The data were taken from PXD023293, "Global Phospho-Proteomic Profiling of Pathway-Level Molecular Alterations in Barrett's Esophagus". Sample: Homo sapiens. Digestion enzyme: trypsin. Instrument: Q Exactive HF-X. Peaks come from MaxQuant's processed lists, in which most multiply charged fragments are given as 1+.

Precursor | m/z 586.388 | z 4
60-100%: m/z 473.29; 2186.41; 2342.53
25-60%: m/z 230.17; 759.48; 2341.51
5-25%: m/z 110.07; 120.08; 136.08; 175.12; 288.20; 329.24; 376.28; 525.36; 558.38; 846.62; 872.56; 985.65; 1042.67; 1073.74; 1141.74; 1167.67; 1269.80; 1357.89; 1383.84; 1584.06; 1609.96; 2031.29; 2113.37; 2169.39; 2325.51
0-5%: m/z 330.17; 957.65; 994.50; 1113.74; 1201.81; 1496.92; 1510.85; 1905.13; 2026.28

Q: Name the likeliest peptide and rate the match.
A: [+229.1629]-GK[+229.1629]DLIGVQNLLK[+229.1629]K[+229.1629]
P(correct): 99%

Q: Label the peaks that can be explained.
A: [(230.17, "tag ion"), (376.28, "y1"), (759.48, "b3"), (846.62, "y3"), (872.56, "b4"), (957.65, "a5"), (985.65, "b5"), (1042.67, "b6"), (1073.74, "y5"), (1113.74, "a7"), (1141.74, "b7"), (1201.81, "y6"), (1269.80, "b8"), (1357.89, "y8"), (1383.84, "b9"), (1496.92, "b10"), (1584.06, "y10"), (2342.53, "prec")]

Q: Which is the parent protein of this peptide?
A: Spectrin alpha chain, non-erythrocytic 1 (SPTAN1, Q13813), residues 813 to 825.